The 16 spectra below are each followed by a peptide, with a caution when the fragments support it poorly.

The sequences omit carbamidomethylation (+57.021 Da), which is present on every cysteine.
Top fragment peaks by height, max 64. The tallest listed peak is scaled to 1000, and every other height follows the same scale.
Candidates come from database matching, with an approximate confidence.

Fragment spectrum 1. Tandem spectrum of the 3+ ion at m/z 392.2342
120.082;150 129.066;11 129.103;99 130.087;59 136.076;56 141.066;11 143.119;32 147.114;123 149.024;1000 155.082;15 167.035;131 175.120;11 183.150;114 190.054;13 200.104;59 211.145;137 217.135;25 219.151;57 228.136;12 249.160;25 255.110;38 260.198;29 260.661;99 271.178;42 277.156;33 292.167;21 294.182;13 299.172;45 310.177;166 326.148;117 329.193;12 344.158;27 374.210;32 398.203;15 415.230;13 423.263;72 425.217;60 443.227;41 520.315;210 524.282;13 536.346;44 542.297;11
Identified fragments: 147.114: y1 +K; 310.177: y2 +Y; 423.263: y3 +L; 520.315: y4 +P; 260.661: y4²⁺; 129.066: b2 +AG; 200.104: b3 +A; 299.172: b4 +V; 542.297: b7 +VSG; 129.103: y1-H2O; 130.087: y1-NH3; 292.167: y2-H2O; 524.282: b7-H2O; 271.178: a4; 228.136: int. GAV; 374.210: int. PLY; 136.076: immonium Y
Possible peptides:
- AGAVVSGIPLYK, 99%
Mass error: +4.3 ppm | Measured neutral mass: 1173.681 Da

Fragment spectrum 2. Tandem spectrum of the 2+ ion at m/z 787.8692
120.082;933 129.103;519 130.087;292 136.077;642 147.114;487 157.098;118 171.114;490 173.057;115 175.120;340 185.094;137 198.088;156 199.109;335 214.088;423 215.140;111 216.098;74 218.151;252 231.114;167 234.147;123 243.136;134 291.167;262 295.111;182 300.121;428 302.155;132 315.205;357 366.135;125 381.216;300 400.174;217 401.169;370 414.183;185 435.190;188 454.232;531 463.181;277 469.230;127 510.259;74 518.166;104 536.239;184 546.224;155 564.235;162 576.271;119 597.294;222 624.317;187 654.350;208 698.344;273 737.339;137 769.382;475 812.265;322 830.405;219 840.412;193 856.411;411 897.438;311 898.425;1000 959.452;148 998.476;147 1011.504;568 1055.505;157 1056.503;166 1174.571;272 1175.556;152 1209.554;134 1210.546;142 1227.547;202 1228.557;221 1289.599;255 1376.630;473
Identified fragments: 147.114: y1 +K; 218.151: y2 +A; 381.216: y3 +Y; 510.259: y4 +E; 597.294: y5 +S; 698.344: y6 +T; 769.382: y7 +A; 898.425: y8 +E; 1011.504: y9 +I; 1174.571: y10 +Y; 1289.599: y11 +D; 1376.630: y12 +S; 737.339: y13²⁺ +P; 199.109: b2 +TP; 401.169: b4 +SD; 564.235: b5 +Y; 129.103: y1-H2O; 130.087: y1-NH3; 546.224: b5-H2O; 171.114: a2; 536.239: a5; 157.098: int. PS-CO; 185.094: int. PS; 215.140: int. IE-CO; 243.136: int. IE; 300.121: int. PSD; 366.135: int. SDY; 576.271: int. PSDYI; 136.077: immonium Y
Possible peptides:
- TPSDYIEATSEYAK, 99%
Mass error: +5.8 ppm | Measured neutral mass: 1573.724 Da

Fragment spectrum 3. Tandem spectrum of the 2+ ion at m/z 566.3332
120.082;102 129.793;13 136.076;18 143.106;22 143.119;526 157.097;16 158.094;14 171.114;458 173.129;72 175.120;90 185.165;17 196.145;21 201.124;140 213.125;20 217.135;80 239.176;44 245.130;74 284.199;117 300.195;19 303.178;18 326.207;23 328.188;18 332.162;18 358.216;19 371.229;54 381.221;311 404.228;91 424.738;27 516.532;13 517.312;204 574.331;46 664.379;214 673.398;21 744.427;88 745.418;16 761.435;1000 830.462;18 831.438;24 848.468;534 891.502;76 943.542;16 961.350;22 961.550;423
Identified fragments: 175.120: y1 +R; 303.178: y2 +Q; 404.228: y3 +T; 517.312: y4 +L; 664.379: y5 +F; 761.435: y6 +P; 381.221: y6²⁺; 848.468: y7 +S; 424.738: y7²⁺; 961.550: y8 +L; 171.114: b2 +AV; 284.199: b3 +L; 371.229: b4 +S; 158.094: y1-NH3; 830.462: y7-H2O; 831.438: y7-NH3; 943.542: y8-H2O; 143.119: a2; 173.129: int. LS-CO; 201.124: int. LS; 217.135: int. PF-CO; 245.130: int. PF; 300.195: int. VLS; 332.162: int. SPF; 358.216: int. PFL; 120.082: immonium F
Possible peptides:
- AVLSPFLTQR, 99%
Mass error: +6.2 ppm | Measured neutral mass: 1130.652 Da

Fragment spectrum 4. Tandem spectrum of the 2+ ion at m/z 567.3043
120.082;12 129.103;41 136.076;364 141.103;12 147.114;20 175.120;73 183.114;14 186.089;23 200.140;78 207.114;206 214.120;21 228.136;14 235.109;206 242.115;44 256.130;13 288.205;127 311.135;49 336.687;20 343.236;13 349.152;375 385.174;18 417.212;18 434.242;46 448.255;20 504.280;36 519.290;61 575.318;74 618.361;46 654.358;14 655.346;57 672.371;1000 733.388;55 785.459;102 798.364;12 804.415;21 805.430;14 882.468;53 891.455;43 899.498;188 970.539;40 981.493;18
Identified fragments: 175.120: y1 +R; 288.205: y2 +I; 504.280: y4 +SE; 575.318: y5 +A; 672.371: y6 +P; 336.687: y6²⁺; 785.459: y7 +L; 899.498: y8 +N; 970.539: y9 +A; 235.109: b2 +YA; 349.152: b3 +N; 654.358: y6-H2O; 655.346: y6-NH3; 882.468: y8-NH3; 207.114: a2; 186.089: int. AN; 200.140: int. NL-CO; 228.136: int. NL; 256.130: int. PAS; 385.174: int. PASE; 136.076: immonium Y
Possible peptides:
- YANLPASEIR, 99%
Mass error: +5.6 ppm | From protein: Fatty-acid-binding protein 1 (FAP1, Q9M1X2) | Taxon: Arabidopsis thaliana | Measured neutral mass: 1132.594 Da

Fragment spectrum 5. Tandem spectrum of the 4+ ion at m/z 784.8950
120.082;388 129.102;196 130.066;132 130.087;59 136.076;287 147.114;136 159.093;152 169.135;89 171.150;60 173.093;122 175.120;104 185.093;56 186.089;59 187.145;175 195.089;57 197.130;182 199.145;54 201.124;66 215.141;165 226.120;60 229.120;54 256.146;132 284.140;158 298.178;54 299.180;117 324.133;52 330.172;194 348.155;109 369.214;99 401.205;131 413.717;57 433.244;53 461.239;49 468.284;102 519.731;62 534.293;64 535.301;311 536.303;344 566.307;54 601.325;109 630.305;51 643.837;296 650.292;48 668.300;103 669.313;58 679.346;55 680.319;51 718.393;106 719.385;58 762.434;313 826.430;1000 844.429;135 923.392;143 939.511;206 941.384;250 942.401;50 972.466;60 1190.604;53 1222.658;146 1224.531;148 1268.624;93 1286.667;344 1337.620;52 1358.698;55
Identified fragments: 147.114: y1 +K; 630.305: y5; 826.430: y7 +PV; 413.717: y7²⁺; 939.511: y8 +L; 1286.667: y11 +PSY; 643.837: y11²⁺; 679.346: y12²⁺ +A; 195.089: b2 +GH; 324.133: b3 +E; 668.300: b7; 519.731: b11²⁺; 1224.531: b12 +W; 1337.620: b13 +L; 669.313: b13²⁺; 129.102: y1-H2O; 130.087: y1-NH3; 201.124: y2-NH3; 566.307: y5-CH4SO; 762.434: y7-CH4SO; 1222.658: y11-CH4SO; 650.292: b7-H2O; 923.392: b10-H2O; 169.135: int. PV-CO; 173.093: int. TA; 185.093: int. PS; 187.145: int. IT-CO; 197.130: int. PV; 215.141: int. IT; 229.120: int. LD; 256.146: int. PW-CO; 284.140: int. PW; 348.155: int. PSY; 401.205: int. TLDA; 461.239: int. PSYL; 680.319: int. PVM[Oxidation]QHA; 136.076: immonium Y; 159.093: immonium W
Possible peptides:
- GHETATADTGPWLITLDAPSYLPVM[Oxidation]QHAK, 90%
Mass error: +5.5 ppm | Measured neutral mass: 3135.551 Da

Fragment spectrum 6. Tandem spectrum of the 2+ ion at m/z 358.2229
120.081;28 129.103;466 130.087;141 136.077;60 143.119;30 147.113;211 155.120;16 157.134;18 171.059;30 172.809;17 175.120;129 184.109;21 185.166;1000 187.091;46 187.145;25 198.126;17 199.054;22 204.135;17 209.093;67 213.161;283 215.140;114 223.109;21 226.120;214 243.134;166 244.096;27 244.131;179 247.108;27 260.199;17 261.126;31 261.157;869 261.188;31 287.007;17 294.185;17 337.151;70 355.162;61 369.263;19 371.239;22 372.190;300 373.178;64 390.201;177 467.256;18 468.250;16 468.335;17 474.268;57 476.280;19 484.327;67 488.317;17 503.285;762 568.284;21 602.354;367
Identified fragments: 147.113: y1 +K; 204.135: y2 +G; 261.157: y3 +G; 390.201: y4 +E; 503.285: y5 +I; 602.354: y6 +V; 213.161: b2 +LV; 129.103: y1-H2O; 130.087: y1-NH3; 244.131: y3-NH3; 372.190: y4-H2O; 373.178: y4-NH3; 187.091: y4-NH3²⁺; 185.166: a2; 215.140: int. IE-CO; 243.134: int. IE; 244.096: int. EGG
Possible peptides:
- LVIEGGK, 99%
Mass error: +5.1 ppm | Measured neutral mass: 714.431 Da

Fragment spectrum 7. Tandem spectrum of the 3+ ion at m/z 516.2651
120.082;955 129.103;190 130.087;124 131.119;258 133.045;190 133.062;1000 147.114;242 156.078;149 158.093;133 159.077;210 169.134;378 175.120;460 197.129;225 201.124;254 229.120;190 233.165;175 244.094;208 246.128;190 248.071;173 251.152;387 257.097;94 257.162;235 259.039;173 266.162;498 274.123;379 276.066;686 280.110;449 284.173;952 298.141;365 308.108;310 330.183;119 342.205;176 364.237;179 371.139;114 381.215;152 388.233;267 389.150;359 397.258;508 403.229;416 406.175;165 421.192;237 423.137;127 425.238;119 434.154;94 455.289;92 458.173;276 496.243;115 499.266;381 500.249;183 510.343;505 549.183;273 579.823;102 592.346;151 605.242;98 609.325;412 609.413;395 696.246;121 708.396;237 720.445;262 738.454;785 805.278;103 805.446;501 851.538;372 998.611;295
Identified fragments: 147.114: y1 +K; 284.173: y2 +H; 397.258: y3 +L; 510.343: y4 +I; 609.413: y5 +V; 738.454: y6 +E; 851.538: y7 +I; 998.611: y8 +F; 579.823: y9²⁺ +C; 276.066: b2 +DC; 389.150: b3 +L; 549.183: b4 +C; 696.246: b5 +F; 129.103: y1-H2O; 130.087: y1-NH3; 266.162: y2-H2O; 720.445: y6-H2O; 371.139: b3-H2O; 248.071: a2; 342.205: int. IEV; 364.237: int. ILH; 421.192: int. LCF; 434.154: int. CLC; 455.289: int. IEVI; 120.082: immonium F; 133.045: immonium C(cam)
Possible peptides:
- DCLCFIEVILHK, 99%
Mass error: +3.3 ppm | Measured neutral mass: 1545.773 Da

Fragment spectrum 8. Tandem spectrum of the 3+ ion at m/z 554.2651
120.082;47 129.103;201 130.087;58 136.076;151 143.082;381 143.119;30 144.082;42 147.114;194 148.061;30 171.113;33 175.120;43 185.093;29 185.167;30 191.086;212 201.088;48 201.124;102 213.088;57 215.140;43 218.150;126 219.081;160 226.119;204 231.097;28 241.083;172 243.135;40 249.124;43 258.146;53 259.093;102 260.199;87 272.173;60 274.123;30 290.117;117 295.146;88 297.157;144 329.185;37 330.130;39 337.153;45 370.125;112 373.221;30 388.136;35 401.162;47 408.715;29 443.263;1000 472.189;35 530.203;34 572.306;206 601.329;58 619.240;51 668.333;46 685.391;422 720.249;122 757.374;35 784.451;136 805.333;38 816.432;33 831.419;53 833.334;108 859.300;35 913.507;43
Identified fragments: 147.114: y1 +K; 218.150: y2 +A; 443.263: y4 +PQ; 572.306: y5 +E; 685.391: y6 +I; 784.451: y7 +V; 913.507: y8 +E; 219.081: b2 +SM; 290.117: b3 +A; 619.240: b6 +AEE; 129.103: y1-H2O; 130.087: y1-NH3; 201.124: y2-NH3; 329.185: y3-NH3; 472.189: b5-H2O; 859.300: b8-H2O; 191.086: a2; 143.082: int. AA; 201.088: int. AE; 215.140: int. IE-CO; 226.119: int. PQ; 231.097: int. EE-CO; 241.083: int. EE-H2O; 243.135: int. IE; 259.093: int. EE; 274.123: int. MAA; 297.157: int. PQA; 330.130: int. AEE; 370.125: int. EEE-H2O; 388.136: int. EEE
Possible peptides:
- SMAAEEEEVIEPQAK, 99%
Mass error: +4.4 ppm | Measured neutral mass: 1659.773 Da

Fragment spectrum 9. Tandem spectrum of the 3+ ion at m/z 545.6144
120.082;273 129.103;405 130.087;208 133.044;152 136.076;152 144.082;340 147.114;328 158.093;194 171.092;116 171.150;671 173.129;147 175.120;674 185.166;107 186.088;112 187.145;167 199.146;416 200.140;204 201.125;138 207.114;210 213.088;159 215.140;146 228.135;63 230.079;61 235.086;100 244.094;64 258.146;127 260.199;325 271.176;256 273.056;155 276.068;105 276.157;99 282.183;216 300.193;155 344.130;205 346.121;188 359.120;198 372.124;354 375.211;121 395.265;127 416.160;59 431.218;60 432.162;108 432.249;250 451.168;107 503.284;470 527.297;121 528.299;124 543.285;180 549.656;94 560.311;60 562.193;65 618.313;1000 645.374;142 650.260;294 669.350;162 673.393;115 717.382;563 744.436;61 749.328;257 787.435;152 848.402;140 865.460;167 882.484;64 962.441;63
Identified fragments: 147.114: y1 +K; 276.157: y2 +E; 432.249: y4 +GV; 560.311: y5 +Q; 673.393: y6 +L; 787.435: y7 +N; 650.260: b5; 749.328: b6 +V; 848.402: b7 +V; 962.441: b8 +N; 129.103: y1-H2O; 130.087: y1-NH3; 258.146: y2-H2O; 543.285: y5-NH3; 207.114: a2; 416.160: int. YHD; 120.082: immonium F; 136.076: immonium Y
Possible peptides:
- SFYHDVVNLQGVEK, 99%
Mass error: +6.9 ppm | Measured neutral mass: 1633.821 Da

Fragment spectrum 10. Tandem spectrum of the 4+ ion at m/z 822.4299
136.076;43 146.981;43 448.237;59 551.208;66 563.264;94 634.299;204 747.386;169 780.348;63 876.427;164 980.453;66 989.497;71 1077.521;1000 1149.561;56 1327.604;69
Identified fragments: 448.237: y3 +ICR; 563.264: y4 +D; 634.299: y5 +A; 747.386: y6 +L; 876.427: y7 +E; 989.497: y8 +L; 1149.561: y9 +C
Possible peptides:
- VAPSLAAGCTAILKPSELASVTCLELADICR, 60%
Measured neutral mass: 3285.690 Da

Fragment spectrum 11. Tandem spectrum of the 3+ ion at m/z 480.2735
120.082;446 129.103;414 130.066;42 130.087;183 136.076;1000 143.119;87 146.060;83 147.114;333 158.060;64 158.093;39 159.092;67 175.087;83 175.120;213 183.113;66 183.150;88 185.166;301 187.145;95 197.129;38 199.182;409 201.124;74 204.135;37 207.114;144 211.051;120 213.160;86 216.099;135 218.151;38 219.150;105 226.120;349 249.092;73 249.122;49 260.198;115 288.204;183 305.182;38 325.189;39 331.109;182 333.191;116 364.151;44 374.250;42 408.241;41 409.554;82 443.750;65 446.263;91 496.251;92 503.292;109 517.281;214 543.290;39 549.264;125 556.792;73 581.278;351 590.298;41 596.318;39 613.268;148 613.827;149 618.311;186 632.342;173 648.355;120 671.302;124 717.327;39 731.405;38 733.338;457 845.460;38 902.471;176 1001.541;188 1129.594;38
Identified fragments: 147.114: y1 +K; 374.250: y3 +AR; 503.292: y4 +E; 632.342: y5 +E; 731.405: y6 +V; 845.460: y7 +N; 902.471: y8 +G; 1001.541: y9 +V; 1129.594: y10 +Q; 613.827: y11²⁺ +P; 409.554: y11³⁺; 213.160: b2 +VI; 129.103: y1-H2O; 130.087: y1-NH3; 556.792: y10-NH3²⁺; 185.166: a2; 325.189: int. PQV; 496.251: int. PQVGN
Possible peptides:
- VIPQVGNVEEARK, 98%
Mass error: +3.3 ppm | Measured neutral mass: 1437.799 Da

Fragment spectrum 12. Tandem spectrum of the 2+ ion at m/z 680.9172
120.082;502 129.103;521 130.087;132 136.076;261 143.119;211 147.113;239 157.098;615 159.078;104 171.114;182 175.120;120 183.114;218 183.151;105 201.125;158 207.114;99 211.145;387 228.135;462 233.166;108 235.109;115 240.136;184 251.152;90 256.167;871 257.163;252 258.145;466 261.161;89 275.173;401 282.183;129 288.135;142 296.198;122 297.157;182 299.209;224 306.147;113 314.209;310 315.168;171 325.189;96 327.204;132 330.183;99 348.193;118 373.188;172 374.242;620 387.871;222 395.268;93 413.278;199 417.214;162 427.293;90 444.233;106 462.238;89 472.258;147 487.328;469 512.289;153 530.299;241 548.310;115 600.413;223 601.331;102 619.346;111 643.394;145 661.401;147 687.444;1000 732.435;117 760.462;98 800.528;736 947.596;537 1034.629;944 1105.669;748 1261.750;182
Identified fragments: 147.113: y1 +K; 275.173: y2 +Q; 374.242: y3 +V; 487.328: y4 +L; 600.413: y5 +L; 687.444: y6 +S; 800.528: y7 +I; 947.596: y8 +F; 1034.629: y9 +S; 1105.669: y10 +A; 1261.750: y12 +GV; 157.098: b2 +VG; 256.167: b3 +V; 327.204: b4 +A; 130.087: y1-NH3; 257.163: y2-H2O; 258.145: y2-NH3; 129.103: a2; 299.209: a4; 143.119: int. VA-CO; 159.078: int. AS; 171.114: int. VA; 183.114: int. IS-H2O; 201.125: int. IS; 207.114: int. SF-CO; 228.135: int. VQ; 233.166: int. FI-CO; 235.109: int. SF; 261.161: int. FI; 288.135: int. ASF-H2O; 296.198: int. ISL-H2O; 306.147: int. ASF; 314.209: int. ISL; 315.168: int. GVAS; 330.183: int. SFI-H2O; 348.193: int. SFI; 413.278: int. SLLV; 427.293: int. ISLL; 120.082: immonium F
Possible peptides:
- VGVASFISLLVQK, 99%
Mass error: +5.3 ppm | Measured neutral mass: 1359.820 Da

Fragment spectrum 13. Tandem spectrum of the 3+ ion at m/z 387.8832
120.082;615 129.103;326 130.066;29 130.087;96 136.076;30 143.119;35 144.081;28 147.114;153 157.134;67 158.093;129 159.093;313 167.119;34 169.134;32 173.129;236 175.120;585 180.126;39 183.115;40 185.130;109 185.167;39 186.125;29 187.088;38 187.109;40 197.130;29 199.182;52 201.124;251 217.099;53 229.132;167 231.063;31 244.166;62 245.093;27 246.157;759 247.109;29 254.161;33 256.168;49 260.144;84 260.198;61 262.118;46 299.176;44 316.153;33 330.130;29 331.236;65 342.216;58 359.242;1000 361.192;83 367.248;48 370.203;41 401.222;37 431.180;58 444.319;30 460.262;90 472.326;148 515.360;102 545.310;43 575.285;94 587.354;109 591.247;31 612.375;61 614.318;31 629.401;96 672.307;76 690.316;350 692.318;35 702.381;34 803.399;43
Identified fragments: 175.120: y1 +R; 246.157: y2 +A; 359.242: y3 +I; 180.126: y3²⁺; 472.326: y4 +L; 587.354: y5 +D; 702.381: y6 +D; 260.144: b2 +KM; 361.192: b3 +T; 460.262: b4 +V; 575.285: b5 +D; 690.316: b6 +D; 803.399: b7 +L; 158.093: y1-NH3; 229.132: y2-NH3; 342.216: y3-NH3; 672.307: b6-H2O; 157.134: int. IA-CO; 173.129: int. TV-CO; 183.115: int. TV-H2O; 185.130: int. IA; 201.124: int. TV; 231.063: int. DD; 316.153: int. TVD; 330.130: int. VDD; 431.180: int. TVDD
Possible peptides:
- KMTVDDLIAR, 99%
Mass error: +4.7 ppm | From protein: NPL4-like protein 2 (At2g47970, O82264) | Taxon: Arabidopsis thaliana | Measured neutral mass: 1160.628 Da

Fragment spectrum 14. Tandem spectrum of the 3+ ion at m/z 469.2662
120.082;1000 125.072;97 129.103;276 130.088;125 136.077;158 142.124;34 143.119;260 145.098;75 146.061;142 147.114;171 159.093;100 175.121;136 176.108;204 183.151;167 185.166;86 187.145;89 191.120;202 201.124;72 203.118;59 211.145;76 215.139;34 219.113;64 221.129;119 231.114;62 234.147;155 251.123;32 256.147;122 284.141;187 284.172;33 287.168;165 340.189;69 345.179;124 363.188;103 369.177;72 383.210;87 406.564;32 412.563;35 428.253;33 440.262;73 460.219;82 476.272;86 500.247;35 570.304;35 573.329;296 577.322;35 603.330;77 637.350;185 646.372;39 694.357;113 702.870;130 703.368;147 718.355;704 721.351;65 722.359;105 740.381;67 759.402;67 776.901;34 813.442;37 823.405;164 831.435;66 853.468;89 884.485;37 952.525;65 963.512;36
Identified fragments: 147.114: y1 +K; 284.172: y2 +H; 440.262: y4 +GV; 577.322: y5 +H; 740.381: y6 +Y; 853.468: y7 +L; 412.563: y10³⁺ +PWV; 129.103: y1-H2O; 130.088: y1-NH3; 143.119: a2; 136.077: immonium Y; 159.093: immonium W
Possible peptides:
- GLPWVLYHGVHK, 90%
Mass error: +7.2 ppm | Measured neutral mass: 1404.777 Da

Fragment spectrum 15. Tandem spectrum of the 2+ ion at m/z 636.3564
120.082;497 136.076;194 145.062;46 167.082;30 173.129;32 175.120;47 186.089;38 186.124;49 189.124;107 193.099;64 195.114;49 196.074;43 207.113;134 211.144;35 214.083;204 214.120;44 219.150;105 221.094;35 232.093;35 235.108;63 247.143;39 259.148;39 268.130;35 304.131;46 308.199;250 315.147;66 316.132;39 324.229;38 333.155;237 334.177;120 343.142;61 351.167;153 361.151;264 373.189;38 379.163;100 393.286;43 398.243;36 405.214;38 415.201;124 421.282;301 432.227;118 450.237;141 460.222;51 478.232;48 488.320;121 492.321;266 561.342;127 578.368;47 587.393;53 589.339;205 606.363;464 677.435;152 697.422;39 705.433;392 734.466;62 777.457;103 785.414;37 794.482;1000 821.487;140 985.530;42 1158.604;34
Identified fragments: 189.124: y2 +VA; 697.422: y7; 794.482: y8 +P; 145.062: b2 +GS; 232.093: b3 +S; 379.163: b4 +F; 478.232: b5 +V; 785.414: b8 +PPL; 777.457: y8-NH3; 214.083: b3-H2O; 361.151: b4-H2O; 460.222: b5-H2O; 351.167: a4; 450.237: a5; 308.199: int. PPL; 324.229: int. PLL; 334.177: int. SFV; 398.243: int. LANV; 421.282: int. PPLL; 492.321: int. PPLLA; 606.363: int. PPLLAN; 120.082: immonium F
Possible peptides:
- GSSFVPPLLANVA, 99%
Mass error: +4.8 ppm | From protein: Glutamyl-tRNA(Gln) amidotransferase subunit A, chloroplastic/mitochondrial (GATA, Q9LI77) | Taxon: Arabidopsis thaliana | Measured neutral mass: 1270.698 Da

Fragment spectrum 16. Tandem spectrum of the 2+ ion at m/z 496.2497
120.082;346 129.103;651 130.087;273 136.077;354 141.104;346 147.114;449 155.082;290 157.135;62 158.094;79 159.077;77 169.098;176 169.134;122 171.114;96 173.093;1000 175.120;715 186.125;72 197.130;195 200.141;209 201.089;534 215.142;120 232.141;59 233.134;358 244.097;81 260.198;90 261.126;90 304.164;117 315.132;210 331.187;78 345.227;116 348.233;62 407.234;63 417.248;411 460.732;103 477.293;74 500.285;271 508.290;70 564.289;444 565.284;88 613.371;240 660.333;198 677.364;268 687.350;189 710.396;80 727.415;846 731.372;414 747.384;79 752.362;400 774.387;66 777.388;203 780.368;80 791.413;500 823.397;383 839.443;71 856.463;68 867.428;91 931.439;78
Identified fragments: 175.120: y1 +R; 304.164: y2 +E; 417.248: y3 +L; 564.289: y4 +M[Oxidation]; 677.364: y5 +L; 791.413: y6 +N; 460.732: y7²⁺ +E; 201.089: b2 +AE; 315.132: b3 +N; 158.094: y1-NH3; 500.285: y4-CH4SO; 613.371: y5-CH4SO; 727.415: y6-CH4SO; 774.387: y6-NH3; 856.463: y7-CH4SO; 173.093: a2
Possible peptides:
- AENLM[Oxidation]LER, 99%
Mass error: +4.4 ppm | Measured neutral mass: 990.485 Da

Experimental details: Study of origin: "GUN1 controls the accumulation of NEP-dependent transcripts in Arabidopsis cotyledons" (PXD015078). Sample from Arabidopsis thaliana. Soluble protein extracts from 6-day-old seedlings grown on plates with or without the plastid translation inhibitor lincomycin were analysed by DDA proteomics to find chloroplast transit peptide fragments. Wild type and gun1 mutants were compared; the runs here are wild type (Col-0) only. Digested with trypsin. Data acquired on Q Exactive.